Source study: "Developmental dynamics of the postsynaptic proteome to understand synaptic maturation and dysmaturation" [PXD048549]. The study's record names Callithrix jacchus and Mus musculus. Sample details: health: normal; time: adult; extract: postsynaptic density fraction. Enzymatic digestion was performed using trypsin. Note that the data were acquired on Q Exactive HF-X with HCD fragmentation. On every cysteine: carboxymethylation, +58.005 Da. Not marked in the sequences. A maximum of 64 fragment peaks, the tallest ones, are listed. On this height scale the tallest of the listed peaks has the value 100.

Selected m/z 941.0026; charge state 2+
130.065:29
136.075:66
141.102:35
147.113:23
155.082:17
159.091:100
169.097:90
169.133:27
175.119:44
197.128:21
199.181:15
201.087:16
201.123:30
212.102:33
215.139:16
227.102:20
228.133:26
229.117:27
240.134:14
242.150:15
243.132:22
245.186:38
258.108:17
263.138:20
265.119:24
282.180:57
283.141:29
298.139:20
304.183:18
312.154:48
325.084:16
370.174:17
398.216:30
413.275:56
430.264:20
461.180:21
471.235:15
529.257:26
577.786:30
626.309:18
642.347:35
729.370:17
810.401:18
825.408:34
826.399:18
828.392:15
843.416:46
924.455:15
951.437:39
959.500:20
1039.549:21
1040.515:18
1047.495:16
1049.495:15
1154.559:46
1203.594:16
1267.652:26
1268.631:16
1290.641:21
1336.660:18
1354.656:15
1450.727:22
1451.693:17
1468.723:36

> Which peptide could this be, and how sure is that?
FLHMLSNPVDLSNPAII
How sure: 0.99

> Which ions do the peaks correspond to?
245.186 (y2), 282.180 (int. PAI), 283.141 (int. NPA), 312.154 (int. PVD), 370.174 (int. SNPA), 398.216 (b3), 413.275 (y4), 529.257 (b4), 577.786 (b10++), 626.309 (int. PVDLSN), 642.347 (b5), 729.370 (b6), 810.401 (b15-NH3++), 825.408 (b7-H2O), 826.399 (b7-NH3), 843.416 (b7), 1039.549 (b9), 1154.559 (b10), 1267.652 (b11), 1336.660 (b12-H2O), 1354.656 (b12), 1450.727 (b13-H2O), 1451.693 (b13-NH3), 1468.723 (b13)

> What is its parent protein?
Ral GTPase-activating protein subunit beta (RALGAPB, F6PWP5, Callithrix jacchus), residues 286 to 302.

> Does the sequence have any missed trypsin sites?
No missed cleavages.

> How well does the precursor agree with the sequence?
That is an error of +2.1 ppm, since the calculated m/z is 941.0006.